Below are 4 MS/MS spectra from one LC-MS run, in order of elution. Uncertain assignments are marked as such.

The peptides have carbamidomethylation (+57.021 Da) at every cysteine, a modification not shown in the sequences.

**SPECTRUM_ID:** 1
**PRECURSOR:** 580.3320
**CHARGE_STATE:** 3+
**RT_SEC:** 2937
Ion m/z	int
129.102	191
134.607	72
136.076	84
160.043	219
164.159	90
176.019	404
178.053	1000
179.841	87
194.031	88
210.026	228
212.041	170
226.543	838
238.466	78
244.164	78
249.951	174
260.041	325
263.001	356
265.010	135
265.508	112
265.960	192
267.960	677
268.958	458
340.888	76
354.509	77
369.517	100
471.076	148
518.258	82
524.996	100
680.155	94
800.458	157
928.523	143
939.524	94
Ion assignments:
y8: 800.458
y10 +GA: 928.523
b10: 939.524
y1-H2O: 129.102
Top hit: GKAEIQAIGAGAVNQAIK (0.60); or another sequence or form (0.40)

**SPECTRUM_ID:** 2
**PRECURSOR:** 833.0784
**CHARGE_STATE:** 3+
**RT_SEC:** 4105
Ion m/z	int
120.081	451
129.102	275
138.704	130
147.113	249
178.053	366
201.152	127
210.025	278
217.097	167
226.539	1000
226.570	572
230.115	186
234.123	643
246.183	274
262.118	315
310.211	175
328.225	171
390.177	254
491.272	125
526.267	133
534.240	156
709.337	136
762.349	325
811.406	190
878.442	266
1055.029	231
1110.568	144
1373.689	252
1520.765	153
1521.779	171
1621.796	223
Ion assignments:
y1 +K: 147.113
y2 +V: 246.183
y13: 1373.689
y14 +F: 1520.765
y15 +T: 1621.796
y15^2: 811.406
b2 +NF: 262.118
b3 +Q: 390.177
y1-H2O: 129.102
a2: 234.123
internal GAT: 230.115
imm(F): 120.081
y14 iso1: 1521.779
Top hit: NFQGATGSITFDENGDAVKDAIVK (0.90)

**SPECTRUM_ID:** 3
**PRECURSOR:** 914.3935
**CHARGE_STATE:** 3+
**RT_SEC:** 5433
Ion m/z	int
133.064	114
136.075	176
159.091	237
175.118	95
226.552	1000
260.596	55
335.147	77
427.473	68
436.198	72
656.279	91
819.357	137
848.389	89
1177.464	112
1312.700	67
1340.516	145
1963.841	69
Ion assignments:
y1 +R: 175.118
y2 +C: 335.147
y3 +T: 436.198
y5 +GY: 656.279
y6 +Y: 819.357
y9 +DNE: 1177.464
y10 +Y: 1340.516
b8-H2O: 848.389
imm(Y): 136.075
imm(W): 159.091
Top hit: VM(ox)NGTFVTVYSWYDNEYGYTCR (0.90)

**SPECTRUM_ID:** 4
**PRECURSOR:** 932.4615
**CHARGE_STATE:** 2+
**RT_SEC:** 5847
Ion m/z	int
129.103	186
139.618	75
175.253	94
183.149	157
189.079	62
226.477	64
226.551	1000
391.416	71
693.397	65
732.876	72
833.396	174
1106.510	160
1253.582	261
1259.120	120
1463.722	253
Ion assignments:
y7: 833.396
y9 +CI: 1106.510
y10 +F: 1253.582
y12 +PI: 1463.722
Top hit: EGLTPIFCIGETLEER (0.90)

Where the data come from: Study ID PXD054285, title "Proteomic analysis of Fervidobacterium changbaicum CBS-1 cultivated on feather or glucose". Sample: Fervidobacterium changbaicum. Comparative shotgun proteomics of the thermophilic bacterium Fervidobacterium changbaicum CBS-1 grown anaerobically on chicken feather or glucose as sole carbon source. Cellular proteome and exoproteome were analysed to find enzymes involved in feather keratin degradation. Sample details: strain: CBS-1; genome: CP026721. The digesting enzyme was trypsin. MS used: Orbitrap Exploris 480.